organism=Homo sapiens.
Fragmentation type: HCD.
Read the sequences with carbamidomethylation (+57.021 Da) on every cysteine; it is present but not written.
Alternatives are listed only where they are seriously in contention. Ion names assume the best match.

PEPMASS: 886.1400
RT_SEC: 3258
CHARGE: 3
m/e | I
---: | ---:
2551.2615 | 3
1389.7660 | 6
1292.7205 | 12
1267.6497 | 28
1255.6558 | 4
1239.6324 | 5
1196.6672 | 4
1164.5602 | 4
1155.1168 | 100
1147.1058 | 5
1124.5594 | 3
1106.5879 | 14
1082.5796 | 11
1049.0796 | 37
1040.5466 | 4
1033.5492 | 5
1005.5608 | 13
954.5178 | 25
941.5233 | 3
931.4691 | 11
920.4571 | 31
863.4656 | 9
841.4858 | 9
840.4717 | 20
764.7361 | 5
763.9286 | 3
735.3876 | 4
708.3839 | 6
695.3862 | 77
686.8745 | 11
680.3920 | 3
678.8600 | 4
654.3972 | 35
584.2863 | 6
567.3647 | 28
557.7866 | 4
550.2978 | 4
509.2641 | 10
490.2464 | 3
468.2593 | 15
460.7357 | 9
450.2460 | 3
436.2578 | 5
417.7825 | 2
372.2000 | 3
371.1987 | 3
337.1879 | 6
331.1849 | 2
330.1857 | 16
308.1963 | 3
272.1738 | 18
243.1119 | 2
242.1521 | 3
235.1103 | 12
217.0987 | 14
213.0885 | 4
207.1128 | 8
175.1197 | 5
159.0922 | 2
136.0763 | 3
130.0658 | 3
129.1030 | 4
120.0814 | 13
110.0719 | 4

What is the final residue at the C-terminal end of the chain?
R = arginine.

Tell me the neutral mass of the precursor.
First m/z − 1.00728, then × 3: 2655.398 Da.

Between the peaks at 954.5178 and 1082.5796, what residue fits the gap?
A gap of 128.0618 fits glutamine (Q), residue mass 128.0586.

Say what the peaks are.
175.12 -> y1+ +R; 272.17 -> y2+ +P; 567.36 -> y5+ +PVV; 654.40 -> y6+ +S; 840.47 -> y7+ +W; 954.52 -> y8+ +N; 1082.58 -> y9+ +Q; 1292.72 -> y11+ +PL; 1389.77 -> y12+ +P; 695.39 -> y12++; 941.52 -> y17++; 1005.56 -> y19++ +GA; 1049.08 -> y20++ +S; 1106.59 -> y21++ +D; 1155.12 -> y22++ +P; 235.11 -> b2+ +FS; 931.47 -> b9+; 1267.65 -> b13+; 686.87 -> y12-NH3++; 217.10 -> b2-H2O+; 330.19 -> b3-H2O+; 207.11 -> a2+; 213.09 -> int PD; 242.15 -> int LQ; 243.11 -> int QN; 308.20 -> int PPL; 337.19 -> int PPAA; 372.20 -> int SGAR; 436.26 -> int PPLQ; 550.30 -> int PPLQN; 120.08 -> immonium F; 159.09 -> immonium W

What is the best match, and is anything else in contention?
* FSLPDSGARPPAAPPLQNWSPVVPR [high]

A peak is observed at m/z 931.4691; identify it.
That's b9+ at m/z 931.4691, in other words the first 9 residues (FSLPDSGAR), charge 1+.

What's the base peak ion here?
What appears at m/z 1155.1168 is y22++, namely the last 22 residues (PDSGARPPAAPPLQNWSPVVPR), charge 2+.

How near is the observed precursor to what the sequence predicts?
Against the calculated m/z of 886.1380, the error is +2.3 ppm.

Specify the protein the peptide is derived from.
KN motif and ankyrin repeat domain-containing protein 4 (KANK4, Q5T7N3), residues 73 to 97.